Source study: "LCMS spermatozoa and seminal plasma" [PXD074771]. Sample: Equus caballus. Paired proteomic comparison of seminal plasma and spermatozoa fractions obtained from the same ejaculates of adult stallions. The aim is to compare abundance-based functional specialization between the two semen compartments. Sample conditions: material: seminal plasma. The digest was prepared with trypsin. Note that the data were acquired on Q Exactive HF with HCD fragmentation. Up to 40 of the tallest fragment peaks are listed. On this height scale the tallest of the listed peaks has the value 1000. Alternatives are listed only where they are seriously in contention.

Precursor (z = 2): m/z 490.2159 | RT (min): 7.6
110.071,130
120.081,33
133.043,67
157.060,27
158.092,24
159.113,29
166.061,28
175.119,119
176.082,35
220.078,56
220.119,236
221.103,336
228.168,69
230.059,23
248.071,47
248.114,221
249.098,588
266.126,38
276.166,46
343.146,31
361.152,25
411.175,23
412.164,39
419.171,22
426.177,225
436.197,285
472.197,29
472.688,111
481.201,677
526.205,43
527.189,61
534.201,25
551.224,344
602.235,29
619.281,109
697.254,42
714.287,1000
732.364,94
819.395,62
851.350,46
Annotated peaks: {"a1": 133.04, "y1-NH3": 158.09, "y1": 175.12, "a2": 220.08, "b2-H2O": 230.06, "b2": 248.07, "b3-H2O": 343.15, "b3": 361.15, "y5": 619.28, "y6": 732.36, "y7": 819.40}
Peptide call: C(cam)SLQNSDR
Posterior probability: 0.90
PTMs: carbamidomethylation on C1; Elemental formula: C36H62N14O16S; Calculated mass: 978.4189 Da; Source protein: Immunoglobulin superfamily member 5 (IGSF5, F6VF20); Neutral mass: 978.417 Da
Likely interfering peptide: QHYDC(cam)TR/2 at m/z 490.21, with b2 266.13, y2 276.17, y3 436.20, y4 551.22, y5 714.29, y6 851.35